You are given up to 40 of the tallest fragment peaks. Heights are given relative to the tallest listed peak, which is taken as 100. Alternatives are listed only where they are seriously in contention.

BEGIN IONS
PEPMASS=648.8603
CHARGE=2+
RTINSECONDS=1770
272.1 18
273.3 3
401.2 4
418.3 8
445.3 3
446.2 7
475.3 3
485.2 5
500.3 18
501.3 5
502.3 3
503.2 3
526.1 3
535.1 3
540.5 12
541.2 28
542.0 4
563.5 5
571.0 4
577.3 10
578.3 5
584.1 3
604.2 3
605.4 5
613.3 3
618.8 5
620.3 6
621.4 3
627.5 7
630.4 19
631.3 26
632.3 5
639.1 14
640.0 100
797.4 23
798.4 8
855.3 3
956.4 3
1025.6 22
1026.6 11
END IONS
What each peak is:
m/z 272.1: y2
m/z 401.2: y3
m/z 500.3: y4
m/z 797.4: b7
m/z 1025.6: b9
m/z 640.0: parent-18^2
m/z 501.3: y4+i
m/z 798.4: b7+i
m/z 1026.6: b9+i
Match: LRQQGVDVEPR
Estimated probability: 90%
Mods: none; Molecular formula: C54H93N19O18; Monoisotopic mass: 1295.6946 Da; Precursor error: +8.8 ppm; Share of listed intensity explained: 49%; Backbone bonds with an ion: 3 of 10; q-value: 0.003; Source protein: Sucrose synthase (BAE27_14315, A0A1E7YJD9); Organism: Acidithiobacillus caldus; Residues the ladder does not order: L1-D7, P10-R11

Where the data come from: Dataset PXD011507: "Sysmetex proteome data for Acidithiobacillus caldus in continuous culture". The sample was taken from Acidithiobacillus caldus. Sample conditions: strain: DSM 8584; genome: GCF_000175575.2; setting: axenic continuous culture, 38 °C; medium: Mackintosh basal salt medium with 5 mM potassium tetrathionate, pH 2.0. The peptides result from digestion with trypsin. Instrument used: LTQ Orbitrap Elite. Fragmentation used: CID. Fragment masses are of low resolution, good to about 0.5 m/z.